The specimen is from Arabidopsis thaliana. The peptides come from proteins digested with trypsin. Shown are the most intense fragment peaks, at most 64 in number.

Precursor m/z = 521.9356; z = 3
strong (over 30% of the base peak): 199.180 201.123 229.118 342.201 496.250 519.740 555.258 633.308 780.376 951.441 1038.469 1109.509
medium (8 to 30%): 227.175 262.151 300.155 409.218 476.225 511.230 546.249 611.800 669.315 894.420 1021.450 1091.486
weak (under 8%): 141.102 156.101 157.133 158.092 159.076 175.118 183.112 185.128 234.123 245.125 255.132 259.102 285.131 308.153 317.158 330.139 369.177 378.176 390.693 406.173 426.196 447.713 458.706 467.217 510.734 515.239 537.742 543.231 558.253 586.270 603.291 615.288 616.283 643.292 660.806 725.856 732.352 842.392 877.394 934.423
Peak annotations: [(175.118, "y1 +R"), (262.151, "y2 +S"), (409.218, "y3 +F"), (496.250, "y4 +S"), (633.308, "y5 +H"), (317.158, "y5++"), (780.376, "y6 +F"), (390.693, "y6++"), (894.420, "y7 +N"), (447.713, "y7++"), (951.441, "y8 +G"), (476.225, "y8++"), (1038.469, "y9 +S"), (519.740, "y9++"), (1109.509, "y10 +A"), (555.258, "y10++"), (611.800, "y11++ +L"), (669.315, "y12++ +D"), (725.856, "y13++ +L"), (227.175, "b2 +LL"), (342.201, "b3 +D"), (158.092, "y1-NH3"), (245.125, "y2-NH3"), (616.283, "y5-NH3"), (308.153, "y5-H2O++"), (877.394, "y7-NH3"), (934.423, "y8-NH3"), (467.217, "y8-H2O++"), (1021.450, "y9-NH3"), (510.734, "y9-H2O++"), (511.230, "y9-NH3++"), (546.249, "y10-H2O++"), (603.291, "y11-NH3++"), (660.806, "y12-NH3++"), (199.180, "a2"), (157.133, "LA-CO internal"), (159.076, "AS internal"), (185.128, "LA internal"), (201.123, "LD-CO internal"), (229.118, "LD internal"), (259.102, "SGN internal"), (285.131, "FH internal"), (300.155, "DLA internal"), (330.139, "ASGN internal"), (406.173, "SGNF internal")]
Candidate: LLDLASGNFHSFSR
Match confidence: high, 99%
PTMs: none
Formula: C70H106N20O21
Source protein: Alpha,alpha-trehalose-phosphate synthase [UDP-forming] 5 (TPS5, O23617)
Position in protein: 9-22
Measured neutral mass: 1562.785 Da
Peptide ends: one end was not made by the enzyme
Residues the ladder does not order: none